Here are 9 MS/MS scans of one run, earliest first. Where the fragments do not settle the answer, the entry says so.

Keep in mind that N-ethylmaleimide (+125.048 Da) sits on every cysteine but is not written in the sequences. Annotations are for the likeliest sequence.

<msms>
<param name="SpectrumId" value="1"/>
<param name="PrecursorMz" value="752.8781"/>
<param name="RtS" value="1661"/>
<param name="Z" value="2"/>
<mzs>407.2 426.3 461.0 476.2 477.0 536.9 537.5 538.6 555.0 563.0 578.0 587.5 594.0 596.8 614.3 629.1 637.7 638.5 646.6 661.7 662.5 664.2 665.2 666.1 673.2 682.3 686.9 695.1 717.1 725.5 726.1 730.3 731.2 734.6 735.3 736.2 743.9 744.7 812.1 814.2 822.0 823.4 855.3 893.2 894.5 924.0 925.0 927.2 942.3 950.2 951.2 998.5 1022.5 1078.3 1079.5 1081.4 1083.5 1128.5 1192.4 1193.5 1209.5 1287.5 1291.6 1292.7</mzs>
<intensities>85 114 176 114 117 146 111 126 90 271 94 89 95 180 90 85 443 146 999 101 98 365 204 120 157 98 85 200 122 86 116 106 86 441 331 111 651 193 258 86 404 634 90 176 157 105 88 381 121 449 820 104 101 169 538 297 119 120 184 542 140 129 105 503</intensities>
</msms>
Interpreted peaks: 563.0 -> y4 | 664.2 -> y5 +T | 735.3 -> y6 +A | 822.0 -> y7 +S | 893.2 -> y8 +A | 950.2 -> y9 +G | 1078.3 -> y11 +GA | 1192.4 -> y12 +N | 596.8 -> y12++ | 646.6 -> y13++ +V | 682.3 -> b8 | 717.1 -> y6-H2O | 736.2 -> y6 isotope
Leading candidate: IVVNGAGASATSCTK at M+1
How sure: near certain
Backbone bonds with an ion: 9 of 14

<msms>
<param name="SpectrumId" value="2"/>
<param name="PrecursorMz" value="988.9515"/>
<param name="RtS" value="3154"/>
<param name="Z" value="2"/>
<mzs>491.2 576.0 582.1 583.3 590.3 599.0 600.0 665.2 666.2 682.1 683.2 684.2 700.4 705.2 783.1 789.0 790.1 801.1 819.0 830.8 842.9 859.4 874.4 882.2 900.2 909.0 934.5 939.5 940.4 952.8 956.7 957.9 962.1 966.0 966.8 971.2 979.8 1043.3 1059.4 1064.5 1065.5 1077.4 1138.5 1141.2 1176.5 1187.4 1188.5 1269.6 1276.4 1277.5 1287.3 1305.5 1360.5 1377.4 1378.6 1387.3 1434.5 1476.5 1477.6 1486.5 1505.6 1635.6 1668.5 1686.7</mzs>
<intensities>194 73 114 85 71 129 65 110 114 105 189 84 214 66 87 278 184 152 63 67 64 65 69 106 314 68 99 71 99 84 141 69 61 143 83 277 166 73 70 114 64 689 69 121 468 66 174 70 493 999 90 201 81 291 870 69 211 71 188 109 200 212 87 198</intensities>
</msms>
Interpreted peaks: 789.0 -> y7 | 1064.5 -> y9 +FQ | 590.3 -> y10++ +D | 1276.4 -> y11 +P | 1377.4 -> y12 +T | 1476.5 -> y13 +V | 874.4 -> y16++ +ISA | 599.0 -> b6 | 700.4 -> b7 +T | 1059.4 -> b10 +PDF | 1187.4 -> b11 +Q | 900.2 -> y8-NH3 | 1360.5 -> y12-NH3 | 582.1 -> b6-NH3 | 682.1 -> b7-H2O | 683.2 -> b7-NH3 | 600.0 -> b6 isotope | 684.2 -> b7-NH3 isotope | 790.1 -> y7 isotope | 1065.5 -> y9 isotope
Leading candidate: NNISAVTPDFQPDEESGR at M+1
How sure: likely
Could also be: NNISAVTPDFQ[Deamidated]PDEESGR (long shot)

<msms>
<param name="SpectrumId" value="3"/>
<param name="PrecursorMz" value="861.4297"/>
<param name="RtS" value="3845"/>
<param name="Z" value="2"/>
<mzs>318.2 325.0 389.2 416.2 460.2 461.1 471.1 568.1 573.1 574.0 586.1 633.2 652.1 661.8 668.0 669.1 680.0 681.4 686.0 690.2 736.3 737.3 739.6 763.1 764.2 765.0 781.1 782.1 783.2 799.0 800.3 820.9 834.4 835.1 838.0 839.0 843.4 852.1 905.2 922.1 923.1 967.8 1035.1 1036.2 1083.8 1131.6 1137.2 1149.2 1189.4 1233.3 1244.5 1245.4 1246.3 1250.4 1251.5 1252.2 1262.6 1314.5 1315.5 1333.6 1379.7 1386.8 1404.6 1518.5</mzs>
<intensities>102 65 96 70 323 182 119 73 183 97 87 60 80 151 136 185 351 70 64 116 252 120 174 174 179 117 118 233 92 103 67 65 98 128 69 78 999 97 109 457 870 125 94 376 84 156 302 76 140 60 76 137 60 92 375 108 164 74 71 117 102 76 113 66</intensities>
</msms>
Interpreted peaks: 318.2 -> y3 +NGK | 389.2 -> y4 +A | 460.2 -> y5 +A | 573.1 -> y6 +L | 736.3 -> y7 +Y | 922.1 -> y9 +GE | 1251.5 -> y12 +N[Deamidated]TL | 1379.7 -> y13 +Q | 690.2 -> y13++ | 471.1 -> b4 | 586.1 -> b5 +N[Deamidated] | 800.3 -> b7 +TL | 1149.2 -> b10 +GEY | 1262.6 -> b11 +L | 1333.6 -> b12 +A | 1404.6 -> b13 +A | 1518.5 -> b14 +N | 1233.3 -> y12-H2O | 681.4 -> y13-H2O++ | 325.0 -> b3-H2O | 568.1 -> b5-H2O | 669.1 -> b6-H2O | 782.1 -> b7-H2O | 1244.5 -> b11-H2O | 1245.4 -> b11-NH3 | 737.3 -> y7 isotope | 1246.3 -> b11-NH3 isotope
Leading candidate: ENVQN[Deamidated]TLGEYLAANGK
How sure: very likely
Backbone bonds with an ion: 10 of 15

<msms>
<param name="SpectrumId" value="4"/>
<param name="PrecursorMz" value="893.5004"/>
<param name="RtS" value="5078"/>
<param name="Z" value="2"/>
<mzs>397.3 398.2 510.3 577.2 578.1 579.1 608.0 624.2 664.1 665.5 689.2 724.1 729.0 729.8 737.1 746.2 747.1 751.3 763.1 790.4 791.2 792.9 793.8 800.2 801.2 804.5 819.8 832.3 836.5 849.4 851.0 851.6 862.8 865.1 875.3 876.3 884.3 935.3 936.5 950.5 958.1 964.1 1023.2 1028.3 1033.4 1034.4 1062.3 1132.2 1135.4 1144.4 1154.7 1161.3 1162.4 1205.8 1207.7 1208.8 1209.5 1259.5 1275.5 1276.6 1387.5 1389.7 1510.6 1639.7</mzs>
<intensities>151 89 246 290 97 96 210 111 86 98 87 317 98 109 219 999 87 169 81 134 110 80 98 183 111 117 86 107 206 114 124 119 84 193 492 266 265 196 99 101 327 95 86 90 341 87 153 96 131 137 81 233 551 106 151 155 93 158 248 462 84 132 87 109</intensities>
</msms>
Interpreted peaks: 836.5 -> y8 | 950.5 -> y9 +N | 1275.5 -> y12 +NPN | 751.3 -> y14++ +LI | 624.2 -> b6 | 792.9 -> y15-NH3++ | 397.3 -> b4 or y3 | 510.3 -> y4 or b5 | 884.3 -> parent-H2O++
Leading candidate: AIVLINPNNPTGALYSK at M+1
How sure: toss-up
Could also be: AIVLINPNN[Deamidated]PTGALYSK (long shot); AIVLINPN[Deamidated]NPTGALYSK (long shot)

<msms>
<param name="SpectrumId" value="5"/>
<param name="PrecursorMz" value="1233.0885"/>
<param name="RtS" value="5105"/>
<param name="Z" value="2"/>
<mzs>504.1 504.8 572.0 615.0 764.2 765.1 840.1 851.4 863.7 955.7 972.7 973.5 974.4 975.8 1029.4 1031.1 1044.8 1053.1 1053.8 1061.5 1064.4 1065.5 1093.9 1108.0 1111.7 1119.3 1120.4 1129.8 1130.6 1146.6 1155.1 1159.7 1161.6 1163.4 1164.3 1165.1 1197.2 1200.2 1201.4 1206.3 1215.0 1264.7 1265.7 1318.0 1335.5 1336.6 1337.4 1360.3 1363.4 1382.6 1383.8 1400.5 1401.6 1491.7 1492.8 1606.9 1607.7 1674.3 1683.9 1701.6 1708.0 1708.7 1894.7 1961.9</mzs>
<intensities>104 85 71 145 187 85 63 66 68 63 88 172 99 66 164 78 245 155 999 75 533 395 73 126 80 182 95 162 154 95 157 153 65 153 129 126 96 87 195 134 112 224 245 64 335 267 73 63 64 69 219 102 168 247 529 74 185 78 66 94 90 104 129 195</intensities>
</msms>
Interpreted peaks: 504.1 -> y5 | 764.2 -> y7 +FI | 1064.4 -> y11 | 1163.4 -> y12 +V | 1264.7 -> y13 +T | 1335.5 -> y14 +A | 1491.7 -> y16 +GV | 1606.9 -> y17 +N[Deamidated] | 1708.0 -> y18 +T | 1053.8 -> y22++ | 1119.3 -> y23++ +M | 973.5 -> b10 | 1400.5 -> b15 | 840.1 -> b9-H2O | 1382.6 -> b15-H2O | 1683.9 -> b19-NH3 | 765.1 -> y7 isotope | 974.4 -> b10 isotope | 1065.5 -> y11 isotope | 1164.3 -> y12 isotope | 1336.6 -> y14 isotope
Leading candidate: VGAMPDGETN[Deamidated]GVATVGSGVFIGDNAK at M+1
How sure: very likely
Backbone bonds with an ion: 11 of 25

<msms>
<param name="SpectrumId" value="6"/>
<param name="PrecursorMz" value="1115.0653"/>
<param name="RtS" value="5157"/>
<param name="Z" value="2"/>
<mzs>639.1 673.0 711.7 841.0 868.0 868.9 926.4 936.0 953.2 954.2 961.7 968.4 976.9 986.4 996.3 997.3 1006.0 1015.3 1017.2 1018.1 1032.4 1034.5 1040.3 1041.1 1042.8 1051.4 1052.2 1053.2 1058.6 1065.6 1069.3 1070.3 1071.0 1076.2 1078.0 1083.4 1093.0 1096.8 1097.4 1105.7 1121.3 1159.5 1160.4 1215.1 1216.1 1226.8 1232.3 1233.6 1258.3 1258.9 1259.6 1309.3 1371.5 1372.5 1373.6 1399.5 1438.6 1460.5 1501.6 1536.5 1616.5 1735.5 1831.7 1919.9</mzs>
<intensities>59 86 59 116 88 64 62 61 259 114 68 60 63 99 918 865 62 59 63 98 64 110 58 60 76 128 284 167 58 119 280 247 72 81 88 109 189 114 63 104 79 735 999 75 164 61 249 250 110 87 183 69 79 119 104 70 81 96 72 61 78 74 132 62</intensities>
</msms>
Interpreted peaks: 996.3 -> y8 | 1159.5 -> y9 +Y | 1258.3 -> y10 +V | 1371.5 -> y11 +L | 1069.3 -> b10 | 1232.3 -> b11 +Y | 953.2 -> b9-NH3 | 1051.4 -> b10-H2O | 1052.2 -> b10-NH3 | 954.2 -> b9-NH3 isotope | 1053.2 -> b10-NH3 isotope
Leading candidate: QVGISQDELVYPYNQAIYK at M+1
How sure: toss-up
Could also be: QVGISQ[Deamidated]DELVYPYNQAIYK (long shot)

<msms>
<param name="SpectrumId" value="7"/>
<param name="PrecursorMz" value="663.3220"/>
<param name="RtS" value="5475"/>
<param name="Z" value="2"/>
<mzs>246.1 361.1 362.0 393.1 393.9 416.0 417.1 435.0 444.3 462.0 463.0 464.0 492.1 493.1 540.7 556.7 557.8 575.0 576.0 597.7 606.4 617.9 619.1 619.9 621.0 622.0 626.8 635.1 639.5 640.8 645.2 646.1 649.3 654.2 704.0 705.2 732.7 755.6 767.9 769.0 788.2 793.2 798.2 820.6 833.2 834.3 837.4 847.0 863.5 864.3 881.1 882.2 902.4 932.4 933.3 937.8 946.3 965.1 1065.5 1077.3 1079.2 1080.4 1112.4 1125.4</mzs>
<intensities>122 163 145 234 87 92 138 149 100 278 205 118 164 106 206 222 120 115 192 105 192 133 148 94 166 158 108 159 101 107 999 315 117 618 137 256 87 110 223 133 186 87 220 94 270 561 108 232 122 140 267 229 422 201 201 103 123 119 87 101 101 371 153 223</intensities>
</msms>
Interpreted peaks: 361.1 -> y2 +WR | 462.0 -> y3 +T | 575.0 -> y4 +L | 704.0 -> y5 +E | 833.2 -> y6 +E | 417.1 -> y6++ | 932.4 -> y7 +V | 1079.2 -> y8 +F | 246.1 -> b2 +MN | 393.1 -> b3 +F | 492.1 -> b4 +V | 621.0 -> b5 +E | 946.3 -> b8-H2O | 393.9 -> b3 isotope
Leading candidate: MNFVEELTWR at M+1
How sure: near certain
Backbone bonds with an ion: 7 of 9

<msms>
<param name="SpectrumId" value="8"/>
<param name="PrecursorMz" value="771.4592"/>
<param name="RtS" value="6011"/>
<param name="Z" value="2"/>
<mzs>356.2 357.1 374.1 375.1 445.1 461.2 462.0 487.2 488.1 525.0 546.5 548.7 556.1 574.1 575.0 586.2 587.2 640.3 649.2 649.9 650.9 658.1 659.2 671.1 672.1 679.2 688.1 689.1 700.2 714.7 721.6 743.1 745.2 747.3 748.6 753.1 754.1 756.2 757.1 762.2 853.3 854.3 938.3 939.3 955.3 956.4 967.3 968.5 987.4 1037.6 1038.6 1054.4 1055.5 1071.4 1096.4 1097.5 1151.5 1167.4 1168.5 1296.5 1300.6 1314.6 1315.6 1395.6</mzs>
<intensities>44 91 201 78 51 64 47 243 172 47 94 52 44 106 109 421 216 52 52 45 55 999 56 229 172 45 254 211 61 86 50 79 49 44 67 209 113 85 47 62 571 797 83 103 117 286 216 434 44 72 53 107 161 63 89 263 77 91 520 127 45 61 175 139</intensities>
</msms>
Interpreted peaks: 487.2 -> y4 | 586.2 -> y5 +V | 756.2 -> y7 +GI | 853.3 -> y8 +P | 968.5 -> y9 +N[Deamidated] | 1097.5 -> y10 +E | 1168.5 -> y11 +A | 1315.6 -> y12 +F | 658.1 -> y12++ | 714.7 -> y13++ +L | 445.1 -> b4 | 574.1 -> b5 +E | 956.4 -> b9 | 1055.5 -> b10 +V | 1296.5 -> b12 +IQ | 1395.6 -> b13 +V | 556.1 -> b5-H2O | 671.1 -> b6-H2O | 938.3 -> b9-H2O | 939.3 -> b9-NH3 | 357.1 -> y3-NH3 or b3-NH3 | 374.1 -> y3 or b3 | 587.2 -> y5 isotope | 757.1 -> y7 isotope
Leading candidate: ILFAEN[Deamidated]PGIVIQVK
How sure: very likely
Backbone bonds with an ion: 11 of 13

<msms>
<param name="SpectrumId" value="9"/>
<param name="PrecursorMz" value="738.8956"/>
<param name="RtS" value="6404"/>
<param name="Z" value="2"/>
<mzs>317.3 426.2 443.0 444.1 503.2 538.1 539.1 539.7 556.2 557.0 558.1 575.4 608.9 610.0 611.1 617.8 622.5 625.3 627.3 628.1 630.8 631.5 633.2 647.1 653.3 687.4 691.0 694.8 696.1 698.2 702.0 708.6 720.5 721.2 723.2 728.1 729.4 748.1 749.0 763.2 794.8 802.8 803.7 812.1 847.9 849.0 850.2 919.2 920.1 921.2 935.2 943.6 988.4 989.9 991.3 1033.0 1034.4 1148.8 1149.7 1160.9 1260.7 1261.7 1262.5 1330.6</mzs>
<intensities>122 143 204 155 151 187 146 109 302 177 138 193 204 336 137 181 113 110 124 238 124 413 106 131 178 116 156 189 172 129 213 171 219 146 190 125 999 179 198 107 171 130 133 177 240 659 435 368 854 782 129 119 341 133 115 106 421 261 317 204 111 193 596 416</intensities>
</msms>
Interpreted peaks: 317.3 -> y3 +GIK | 503.2 -> y4 +W | 919.2 -> y8 | 630.8 -> y11++ +LDI | 687.4 -> y12++ +I | 443.0 -> b4 | 556.2 -> b5 +I | 627.3 -> b6 +A | 728.1 -> b7 +T | 538.1 -> b5-H2O
Leading candidate: TILDIATDEWGIK at M+2
How sure: near certain
Backbone bonds with an ion: 8 of 12

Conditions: Enzyme: trypsin. Measured on Orbitrap Fusion Lumos (CID). The fragment scans are low resolution (about ±0.5 m/z).